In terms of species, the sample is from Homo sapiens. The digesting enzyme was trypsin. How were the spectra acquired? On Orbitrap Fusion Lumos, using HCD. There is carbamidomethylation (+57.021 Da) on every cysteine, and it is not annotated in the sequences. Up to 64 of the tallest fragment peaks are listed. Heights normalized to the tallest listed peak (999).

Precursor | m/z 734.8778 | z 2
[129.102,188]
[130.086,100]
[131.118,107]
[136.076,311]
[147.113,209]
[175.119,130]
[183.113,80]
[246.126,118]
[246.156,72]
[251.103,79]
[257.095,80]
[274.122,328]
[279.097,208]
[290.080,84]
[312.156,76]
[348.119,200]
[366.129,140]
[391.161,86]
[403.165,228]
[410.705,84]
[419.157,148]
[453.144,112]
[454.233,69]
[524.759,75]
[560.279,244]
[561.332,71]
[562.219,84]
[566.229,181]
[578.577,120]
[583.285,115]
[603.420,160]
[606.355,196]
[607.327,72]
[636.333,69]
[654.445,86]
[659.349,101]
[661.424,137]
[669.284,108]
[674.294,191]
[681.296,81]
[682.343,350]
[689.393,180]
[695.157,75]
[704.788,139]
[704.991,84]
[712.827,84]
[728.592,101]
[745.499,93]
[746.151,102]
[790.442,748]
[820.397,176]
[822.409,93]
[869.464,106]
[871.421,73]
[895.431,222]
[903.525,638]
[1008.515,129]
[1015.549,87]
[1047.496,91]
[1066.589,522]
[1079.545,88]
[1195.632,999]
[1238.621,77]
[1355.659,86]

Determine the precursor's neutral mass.
Evaluating 2 × (m/z − 1.00728) gives 1467.741 Da.

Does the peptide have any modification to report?
No, there is none to report.

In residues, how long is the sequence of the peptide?
Peptide length = 12 residues.

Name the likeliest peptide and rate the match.
LCEYITQTTLAR, probability 0.99

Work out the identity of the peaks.
1195.632	y10
790.442	y7
903.525	y8
1066.589	y9
274.122	b2
136.076	immonium Y
403.165	b3
566.229	b4
689.393	y6
175.119	y1
246.126	a2
453.144	internal CEY
1355.659	y11
290.080	internal CE
246.156	y2
561.332	y5

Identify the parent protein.
E3 ubiquitin-protein ligase MSL2 (MSL2, Q9HCI7), residues 106 to 117.